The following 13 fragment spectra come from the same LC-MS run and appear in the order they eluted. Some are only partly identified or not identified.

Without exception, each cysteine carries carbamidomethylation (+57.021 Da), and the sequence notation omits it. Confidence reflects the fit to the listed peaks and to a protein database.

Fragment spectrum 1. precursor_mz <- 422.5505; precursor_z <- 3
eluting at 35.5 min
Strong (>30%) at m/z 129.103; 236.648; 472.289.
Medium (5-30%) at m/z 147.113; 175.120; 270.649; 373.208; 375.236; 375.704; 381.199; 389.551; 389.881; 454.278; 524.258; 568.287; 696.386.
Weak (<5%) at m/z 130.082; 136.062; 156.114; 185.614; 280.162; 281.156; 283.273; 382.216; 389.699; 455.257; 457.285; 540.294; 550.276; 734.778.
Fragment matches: no assignments
Potential peptides: not identified
Measured neutral mass: 1264.630 Da

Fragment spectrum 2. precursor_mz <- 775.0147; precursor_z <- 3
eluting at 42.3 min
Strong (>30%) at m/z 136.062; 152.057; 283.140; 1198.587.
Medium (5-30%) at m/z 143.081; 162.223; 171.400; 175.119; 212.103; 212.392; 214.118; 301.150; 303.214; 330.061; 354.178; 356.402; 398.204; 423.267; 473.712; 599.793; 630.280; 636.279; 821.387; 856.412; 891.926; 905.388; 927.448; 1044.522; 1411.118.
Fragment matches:
  175.119 y1 +R
  303.214 y2 +K
  1198.587 y13
  599.793 y13 2+
  905.388 y20 2+
  143.081 b2 +AA
  214.118 b3 +A
  301.150 b4 +S
  891.926 y21-H3PO4 2+
  283.140 b4-H2O
  354.178 b5-H2O
  212.103 internal-GPG
Potential peptides:
#1 AAASAAAASAASGS[Phospho]PGPGEGSAGGEKR	50%
#2 AAASAAAAS[Phospho]AASGSPGPGEGSAGGEKR	20%
#3 AAASAAAASAAS[Phospho]GSPGPGEGSAGGEKR	15%
Species: Homo sapiens; Measured neutral mass: 2322.022 Da

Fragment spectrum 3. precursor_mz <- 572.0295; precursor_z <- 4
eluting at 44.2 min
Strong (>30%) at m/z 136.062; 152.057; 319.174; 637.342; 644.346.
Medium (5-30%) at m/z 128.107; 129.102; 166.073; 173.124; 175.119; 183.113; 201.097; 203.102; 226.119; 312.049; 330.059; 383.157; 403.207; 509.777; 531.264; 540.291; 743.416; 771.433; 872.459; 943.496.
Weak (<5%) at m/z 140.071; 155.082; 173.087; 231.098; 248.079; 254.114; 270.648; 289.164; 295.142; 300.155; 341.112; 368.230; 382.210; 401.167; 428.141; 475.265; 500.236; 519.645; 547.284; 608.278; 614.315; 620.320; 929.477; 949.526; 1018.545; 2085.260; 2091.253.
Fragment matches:
  175.119 y1 +R
  289.164 y2 +N
  540.291 y5 +PGP
  270.648 y5 2+
  637.342 y6 +P
  319.174 y6 2+
  949.526 y9 +PSK
  475.265 y9 2+
  547.284 y15 3+
  614.315 y18 3+ +GGS
  620.320 y6-NH3
  1018.545 y10-H3PO4
  509.777 y10-H3PO4 2+
  771.433 y15-H3PO4 2+
  183.113 b2-H2O
  872.459 b18-H3PO4 2+
Potential peptides:
#1 VTENGGSPQGIKS[Phospho]PSKPPGPNR selected as M+1	85%
#2 another sequence or form	15%
Species: Homo sapiens; Measured neutral mass: 2284.089 Da (M+1 peak)

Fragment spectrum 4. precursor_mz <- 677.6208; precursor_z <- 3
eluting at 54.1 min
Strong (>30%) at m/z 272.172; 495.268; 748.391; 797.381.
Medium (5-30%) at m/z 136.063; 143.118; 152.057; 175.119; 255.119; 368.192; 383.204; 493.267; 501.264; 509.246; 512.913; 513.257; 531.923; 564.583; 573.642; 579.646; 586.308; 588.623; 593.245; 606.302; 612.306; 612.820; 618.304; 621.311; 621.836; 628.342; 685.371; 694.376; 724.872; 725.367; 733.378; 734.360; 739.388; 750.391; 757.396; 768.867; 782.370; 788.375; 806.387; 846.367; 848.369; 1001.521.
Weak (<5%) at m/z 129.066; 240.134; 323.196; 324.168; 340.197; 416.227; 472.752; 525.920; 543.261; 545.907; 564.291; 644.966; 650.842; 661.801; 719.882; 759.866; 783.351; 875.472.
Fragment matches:
  175.119 y1 +R
  272.172 y2 +P
  593.245 y5 +PGS[Phospho]
  783.351 y13 2+
  129.066 b2 +AG
  848.369 b8
  495.268 y5-H3PO4
  543.261 y10-H3PO4 2+
  621.311 y11-H3PO4 2+
  734.360 y13-H3PO4 2+
  846.367 y15-H3PO4 2+
  368.192 b5-H3PO4
  750.391 b8-H3PO4
  472.752 b10-H3PO4 2+
  644.966 parent-H3PO4 3+
  383.204 internal-PER
Potential peptides:
#1 AGLGS[Phospho]PERPPKTS[Phospho]PGS[Phospho]PR	85%
#2 AGLGS[Phospho]PERPPKT[Phospho]SPGS[Phospho]PR	10%
Species: Homo sapiens; Measured neutral mass: 2029.841 Da

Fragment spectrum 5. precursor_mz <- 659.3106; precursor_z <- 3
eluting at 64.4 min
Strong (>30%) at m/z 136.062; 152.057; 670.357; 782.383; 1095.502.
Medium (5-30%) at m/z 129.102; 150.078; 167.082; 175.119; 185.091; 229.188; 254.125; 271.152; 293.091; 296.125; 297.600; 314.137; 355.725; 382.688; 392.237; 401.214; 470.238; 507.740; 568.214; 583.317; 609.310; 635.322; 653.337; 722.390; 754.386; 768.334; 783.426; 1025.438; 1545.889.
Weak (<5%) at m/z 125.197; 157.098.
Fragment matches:
  175.119 y1 +R
  401.214 y3 +PE
  568.214 y4 +S[Phospho]
  768.334 y6 +SL
  271.152 b2 +NR
  653.337 b6
  782.383 b7 +E
  1095.502 b10 +PSE
  470.238 y4-H3PO4
  583.317 y5-H3PO4
  670.357 y6-H3PO4
  254.125 b2-NH3
  635.322 b6-H2O
  382.688 b7-H2O 2+
  754.386 a7
  157.098 internal-PS-CO
  167.082 internal-PS-H2O
  185.091 internal-PS
  296.125 internal-EPS-H2O
  314.137 internal-EPS
Potential peptides:
#1 NRPPSTEPSEISLS[Phospho]PER	99%
Species: Homo sapiens; Measured neutral mass: 1974.910 Da

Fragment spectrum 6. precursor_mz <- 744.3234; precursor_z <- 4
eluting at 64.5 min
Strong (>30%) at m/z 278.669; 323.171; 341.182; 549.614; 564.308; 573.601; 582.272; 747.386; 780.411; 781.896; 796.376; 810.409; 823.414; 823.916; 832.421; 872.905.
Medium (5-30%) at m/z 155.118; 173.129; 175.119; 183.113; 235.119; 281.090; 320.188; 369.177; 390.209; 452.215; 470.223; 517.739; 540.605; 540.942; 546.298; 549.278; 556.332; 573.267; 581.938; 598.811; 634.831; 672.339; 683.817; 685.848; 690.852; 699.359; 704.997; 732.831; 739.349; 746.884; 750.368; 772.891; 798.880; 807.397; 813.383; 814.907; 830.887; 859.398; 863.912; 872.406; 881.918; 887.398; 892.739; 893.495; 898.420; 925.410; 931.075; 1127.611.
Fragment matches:
  175.119 y1 +R
  390.209 y3 +SQ
  810.409 y7
  739.349 y12 2+
  796.376 y13 2+ +N
Potential peptides:
#1 T[Phospho]DDMMVPDQRINHESQWPSHVSQR selected as M+1	50%
#2 another sequence or form	50%
Measured neutral mass: 2973.264 Da (M+1 peak)

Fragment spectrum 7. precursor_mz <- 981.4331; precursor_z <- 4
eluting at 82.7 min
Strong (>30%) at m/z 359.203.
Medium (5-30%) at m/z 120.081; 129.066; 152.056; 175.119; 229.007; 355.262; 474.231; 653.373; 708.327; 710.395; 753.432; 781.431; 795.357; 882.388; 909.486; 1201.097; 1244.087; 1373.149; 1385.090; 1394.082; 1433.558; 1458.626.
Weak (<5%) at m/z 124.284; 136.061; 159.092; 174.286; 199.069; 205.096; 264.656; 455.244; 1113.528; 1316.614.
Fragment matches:
  175.119 y1 +R
  359.203 y3 +PS
  474.231 y4 +D
  708.327 y6 +SF
  795.357 y7 +S
  882.388 y8 +S
  1433.558 y28 2+
  653.373 b7
  710.395 b8 +G
  781.431 b9 +A
  909.486 b10 +Q
  455.244 b10 2+
  1373.149 b29 2+
  1113.528 b24-NH3 2+
  753.432 a9
  129.066 internal-AG
  205.096 internal-FG
  120.081 imm F
  159.092 imm W
Potential peptides:
#1 GRPASLAGAQFGGSGLEDRPSSGSWGSGDQS[Phospho]SSSFDPSR selected as M+1	20%
#2 GRPASLAGAQFGGSGLEDRPSSGSWGS[Phospho]GDQSSSSFDPSR selected as M+1	15%
#3 GRPASLAGAQFGGSGLEDRPSSGS[Phospho]WGSGDQSSSSFDPSR selected as M+1	15%
#4 GRPASLAGAQFGGS[Phospho]GLEDRPSSGSWGSGDQSSSSFDPSR selected as M+1	10%
#5 another sequence or form	40%
Measured neutral mass: 3921.703 Da (M+1 peak)

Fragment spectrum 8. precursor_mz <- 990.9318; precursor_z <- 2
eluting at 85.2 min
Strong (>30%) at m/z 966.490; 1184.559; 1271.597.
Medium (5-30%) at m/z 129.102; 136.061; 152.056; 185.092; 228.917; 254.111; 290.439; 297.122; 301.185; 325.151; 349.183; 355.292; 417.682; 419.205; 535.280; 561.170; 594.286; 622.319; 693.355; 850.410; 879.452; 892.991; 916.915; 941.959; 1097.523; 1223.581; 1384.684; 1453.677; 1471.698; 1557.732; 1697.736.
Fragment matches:
  349.183 y3 +SSR
  535.280 y5 +SV
  622.319 y6 +S
  693.355 y7 +A
  879.452 y9 +SV
  966.490 y10 +S
  1097.523 y11 +M
  1184.559 y12 +S
  1271.597 y13 +S
  1384.684 y14 +L
  1471.698 y15 +S
  185.092 b2 +SP
  1453.677 y15-H2O
  254.111 b3-H3PO4
  325.151 b4-H3PO4
  941.959 parent-H3PO4 2+
Potential peptides:
#1 SPS[Phospho]ASSLSSMSSVASSVSSR	70%
#2 SPSAS[Phospho]SLSSMSSVASSVSSR	10%
#3 S[Phospho]PSASSLSSMSSVASSVSSR	10%
#4 SPSASS[Phospho]LSSMSSVASSVSSR	5%
Species: Homo sapiens; Measured neutral mass: 1979.849 Da

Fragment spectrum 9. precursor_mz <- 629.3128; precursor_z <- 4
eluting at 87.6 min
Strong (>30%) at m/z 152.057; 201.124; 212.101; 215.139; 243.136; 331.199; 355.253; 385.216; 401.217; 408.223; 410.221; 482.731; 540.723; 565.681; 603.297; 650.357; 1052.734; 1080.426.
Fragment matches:
  331.199 y3 +PSK
  1080.426 y10
  540.723 y10 2+
  243.136 b2 +EL
  650.357 b7
  215.139 a2
  408.223 internal-PPAAA
Potential peptides:
#1 ELPPAAAIGATSLVAAPHSSSSS[Phospho]PSK selected as M+1	10%
#2 ELPPAAAIGATSLVAAPHSS[Phospho]SSSPSK selected as M+1	10%
#3 ELPPAAAIGATSLVAAPHSSS[Phospho]SSPSK selected as M+1	10%
#4 ELPPAAAIGATSLVAAPHS[Phospho]SSSSPSK selected as M+1	10%
#5 another sequence or form	60%
Measured neutral mass: 2513.222 Da (M+1 peak)

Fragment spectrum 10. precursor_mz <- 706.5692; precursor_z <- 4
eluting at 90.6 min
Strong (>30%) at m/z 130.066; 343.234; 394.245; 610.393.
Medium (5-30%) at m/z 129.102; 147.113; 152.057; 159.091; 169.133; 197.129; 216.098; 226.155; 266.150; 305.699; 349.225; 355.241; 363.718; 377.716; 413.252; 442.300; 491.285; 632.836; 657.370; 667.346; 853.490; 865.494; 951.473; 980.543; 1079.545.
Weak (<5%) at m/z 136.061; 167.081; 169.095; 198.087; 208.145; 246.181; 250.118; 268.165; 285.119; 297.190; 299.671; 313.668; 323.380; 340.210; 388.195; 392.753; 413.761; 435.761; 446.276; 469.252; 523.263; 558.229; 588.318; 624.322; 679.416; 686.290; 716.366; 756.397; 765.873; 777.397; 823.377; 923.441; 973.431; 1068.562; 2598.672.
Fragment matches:
  147.113 y1 +K
  246.181 y2 +V
  343.234 y3 +P
  442.300 y4 +V
  610.393 y6 +PA
  305.699 y6 2+
  777.397 y7 +S[Phospho]
  226.155 b2 +KP
  394.245 b4 +PA
  951.473 b9
  129.102 y1-H2O
  297.190 y6-NH3 2+
  679.416 y7-H3PO4
  340.210 y7-H3PO4 2+
  865.494 y8-H3PO4
  632.836 y12-H3PO4 2+
  208.145 b2-H2O
  657.370 b7-H3PO4
  377.716 b8-H3PO4 2+
  853.490 b9-H3PO4
  491.285 b10-H3PO4 2+
  169.095 internal-PA
  169.133 internal-PV-CO
  197.129 internal-PV
  198.087 internal-QS-H2O
  216.098 internal-QS
  266.150 internal-PPA
  268.165 internal-PAV
  558.229 internal-PPS[Phospho]PV
  686.290 internal-PPS[Phospho]PVQ
  159.091 imm W
Potential peptides:
#1 KPPAPPS[Phospho]PVQSQS[Phospho]PSTNWS[Phospho]PAVPVK	90%
#2 KPPAPPS[Phospho]PVQS[Phospho]QSPSTNWS[Phospho]PAVPVK	10%
Species: Homo sapiens; Measured neutral mass: 2822.248 Da

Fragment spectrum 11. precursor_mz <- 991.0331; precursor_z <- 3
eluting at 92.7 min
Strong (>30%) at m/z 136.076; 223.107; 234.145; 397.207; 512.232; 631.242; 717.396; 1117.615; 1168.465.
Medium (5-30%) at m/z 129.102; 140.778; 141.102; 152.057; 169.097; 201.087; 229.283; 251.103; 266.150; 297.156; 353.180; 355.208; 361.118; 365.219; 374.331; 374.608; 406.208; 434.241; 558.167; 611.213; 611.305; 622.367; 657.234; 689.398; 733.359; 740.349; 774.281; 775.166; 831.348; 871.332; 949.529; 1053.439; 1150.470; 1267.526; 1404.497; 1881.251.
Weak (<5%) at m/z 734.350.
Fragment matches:
  234.145 y2 +SK
  397.207 y3 +Y
  512.232 y4 +D
  611.305 y5 +V
  740.349 y6 +E
  251.103 b2 +SY
  611.213 b5 +AEC
  774.281 b6 +Y
  871.332 b7 +P
  1404.497 b12
  129.102 y1-H2O
  1053.439 y9-H3PO4
  1168.465 y10-H3PO4
  1267.526 y11-H3PO4
  223.107 a2
  141.102 internal-PA-CO
  169.097 internal-PA
  201.087 internal-AE
  361.118 internal-AEC
  631.242 internal-PATMDD
  136.076 imm Y
Potential peptides:
#1 SYAECYPATMDDMAVDS[Phospho]DEEVDYSK	99%
Species: Homo sapiens; Measured neutral mass: 2970.077 Da

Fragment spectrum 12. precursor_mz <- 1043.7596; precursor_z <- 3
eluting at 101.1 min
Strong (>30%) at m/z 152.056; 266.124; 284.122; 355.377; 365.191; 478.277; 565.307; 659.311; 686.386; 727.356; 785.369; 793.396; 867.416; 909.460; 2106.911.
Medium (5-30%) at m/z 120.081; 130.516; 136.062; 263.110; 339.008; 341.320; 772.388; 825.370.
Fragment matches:
  659.311 y6
  772.388 y7 +I
  909.460 y8 +H
  266.124 b3 +AGH
  365.191 b4 +V
  478.277 b5 +L
  565.307 b6 +S
Potential peptides:
#1 AGHVLSSS[Phospho]AGNS[Phospho]APNS[Phospho]PMAMLHIGSNPER	30%
#2 AGHVLSS[Phospho]SAGNS[Phospho]APNS[Phospho]PMAMLHIGSNPER	20%
#3 AGHVLSS[Phospho]S[Phospho]AGNSAPNS[Phospho]PMAMLHIGSNPER	15%
#4 AGHVLSS[Phospho]S[Phospho]AGNS[Phospho]APNSPMAMLHIGSNPER	10%
#5 another sequence or form	25%
Measured neutral mass: 3128.257 Da

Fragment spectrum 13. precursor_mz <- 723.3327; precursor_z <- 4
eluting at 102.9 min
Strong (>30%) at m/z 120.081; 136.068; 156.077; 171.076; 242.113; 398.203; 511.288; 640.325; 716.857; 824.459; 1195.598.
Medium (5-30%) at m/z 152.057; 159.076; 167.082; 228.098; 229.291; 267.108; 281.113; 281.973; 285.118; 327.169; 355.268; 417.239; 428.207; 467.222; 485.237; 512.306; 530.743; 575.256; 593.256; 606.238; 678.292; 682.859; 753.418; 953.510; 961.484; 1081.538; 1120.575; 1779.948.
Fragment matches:
  156.077 y1 +H
  285.118 y2 +E
  398.203 y3 +L
  511.288 y4 +L
  640.325 y5 +E
  753.418 y6 +L
  824.459 y7 +A
  953.510 y8 +E
  1081.538 y10 +GA
  1195.598 y12 +GG
  267.108 y2-H2O
  1120.575 y11-H2O
  716.857 y15-H3PO4 2+
  171.076 b2-H2O
  242.113 b3-H2O
  159.076 internal-SA
  327.169 internal-APSA
  485.237 internal-PSAAAS
Potential peptides:
#1 STAPSAAASASASAAASS[Phospho]PAGGGAEALELLEH	55%
#2 S[Phospho]TAPSAAASASASAAASSPAGGGAEALELLEH	15%
#3 ST[Phospho]APSAAASASASAAASSPAGGGAEALELLEH	5%
#4 another sequence or form	25%
Measured neutral mass: 2889.302 Da

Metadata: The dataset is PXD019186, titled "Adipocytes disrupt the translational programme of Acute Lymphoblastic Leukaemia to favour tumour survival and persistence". The biological material was derived from Homo sapiens. Experimental condition: strain: Nalm-6; material: leukaemia cells isolated from co-culture; health: acute lymphoblastic leukaemia; medium: RPMI 1640 with 10% FBS; extract: phosphopeptides (TiO2 enrichment). Protease for the digest: trypsin. Acquisition was done on Q Exactive.